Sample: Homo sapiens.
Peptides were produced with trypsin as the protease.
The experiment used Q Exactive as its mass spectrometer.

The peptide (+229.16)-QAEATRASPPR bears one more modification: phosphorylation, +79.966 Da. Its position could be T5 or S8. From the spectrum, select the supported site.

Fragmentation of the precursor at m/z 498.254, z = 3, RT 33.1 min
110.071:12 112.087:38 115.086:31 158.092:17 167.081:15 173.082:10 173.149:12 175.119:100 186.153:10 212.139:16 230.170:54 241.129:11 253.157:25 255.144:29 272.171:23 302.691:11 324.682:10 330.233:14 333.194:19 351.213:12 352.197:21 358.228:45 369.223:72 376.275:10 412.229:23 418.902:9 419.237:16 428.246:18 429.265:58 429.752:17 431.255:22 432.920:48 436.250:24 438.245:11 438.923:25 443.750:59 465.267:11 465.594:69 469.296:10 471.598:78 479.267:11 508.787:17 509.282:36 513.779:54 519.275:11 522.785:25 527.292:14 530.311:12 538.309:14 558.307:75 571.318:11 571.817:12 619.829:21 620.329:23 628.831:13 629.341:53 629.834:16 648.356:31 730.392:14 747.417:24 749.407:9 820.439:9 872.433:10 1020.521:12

The peptide is (+229.16)-QAEATRAS(+79.97)PPR, with the modification on S8. Looking at b6^2 at 443.750, b7^2 at 479.267 and b5 at 730.392, the match is with S8, not with T5.

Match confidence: 0.99
Peak identities: 175.119 = y1, 272.171 = y2, 369.223 = y3, 358.228 = b1, 429.265 = b2, 558.307 = b3, 629.341 = b4, 730.392 = b5, 443.750 = b6^2, 479.267 = b7^2, 158.092 = y1-NH3, 255.144 = y2-NH3, 351.213 = y3-H2O, 352.197 = y3-NH3, 438.245 = y4-H3PO4, 509.282 = y5-H3PO4, 333.194 = y6-H3PO4^2, 419.237 = y8-H3PO4^2, 519.275 = y10-H3PO4^2, 513.779 = b8-H3PO4^2, 330.233 = a1, 530.311 = a3, 465.594 = prec-H3PO4^3, 112.087 = imm R-NH3, 230.170 = intact tag